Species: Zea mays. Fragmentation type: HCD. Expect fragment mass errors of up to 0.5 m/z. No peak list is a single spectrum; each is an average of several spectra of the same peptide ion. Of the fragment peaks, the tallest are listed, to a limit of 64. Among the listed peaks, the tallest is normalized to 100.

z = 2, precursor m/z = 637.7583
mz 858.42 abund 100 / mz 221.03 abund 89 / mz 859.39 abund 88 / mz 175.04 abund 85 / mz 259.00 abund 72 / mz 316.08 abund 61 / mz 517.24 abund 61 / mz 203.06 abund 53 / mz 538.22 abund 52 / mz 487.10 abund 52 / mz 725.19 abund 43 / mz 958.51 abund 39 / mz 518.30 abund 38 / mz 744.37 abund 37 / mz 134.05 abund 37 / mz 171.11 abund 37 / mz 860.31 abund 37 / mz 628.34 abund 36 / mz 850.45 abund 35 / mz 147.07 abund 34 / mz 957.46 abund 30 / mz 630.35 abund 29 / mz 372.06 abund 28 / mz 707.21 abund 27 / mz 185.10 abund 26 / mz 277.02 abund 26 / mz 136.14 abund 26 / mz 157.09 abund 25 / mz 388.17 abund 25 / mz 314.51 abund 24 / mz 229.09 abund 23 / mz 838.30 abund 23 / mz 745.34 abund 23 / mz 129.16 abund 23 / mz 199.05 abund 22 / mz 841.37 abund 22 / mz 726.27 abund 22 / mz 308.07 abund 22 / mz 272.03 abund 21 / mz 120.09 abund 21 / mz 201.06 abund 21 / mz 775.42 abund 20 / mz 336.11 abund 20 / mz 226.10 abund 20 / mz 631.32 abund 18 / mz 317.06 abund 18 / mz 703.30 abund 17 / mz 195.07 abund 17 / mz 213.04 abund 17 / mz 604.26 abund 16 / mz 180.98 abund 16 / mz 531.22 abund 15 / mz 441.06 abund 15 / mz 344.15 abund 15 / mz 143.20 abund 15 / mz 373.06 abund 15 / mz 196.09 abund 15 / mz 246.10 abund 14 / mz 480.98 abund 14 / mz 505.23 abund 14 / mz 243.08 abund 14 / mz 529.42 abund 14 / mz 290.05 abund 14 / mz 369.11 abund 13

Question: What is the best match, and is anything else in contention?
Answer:
- EM(ox)LDYGLESSD (firm)

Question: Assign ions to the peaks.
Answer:
mz,ion
134.05,y1
136.14,immonium Y
221.03,y2
259.00,b2-H2O
277.02,b2
290.05,y3-H2O
308.07,y3
372.06,b3-H2O
487.10,b4-H2O
505.23,b4
628.34,precursor-H2O++
707.21,b6-H2O
725.19,b6
726.27,b6 isotope
838.30,b7

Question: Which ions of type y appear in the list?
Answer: y1, y2 and y3.

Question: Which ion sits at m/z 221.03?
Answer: The ion y2 accounts for m/z 221.03: the last 2 residues (SD), charge 1+.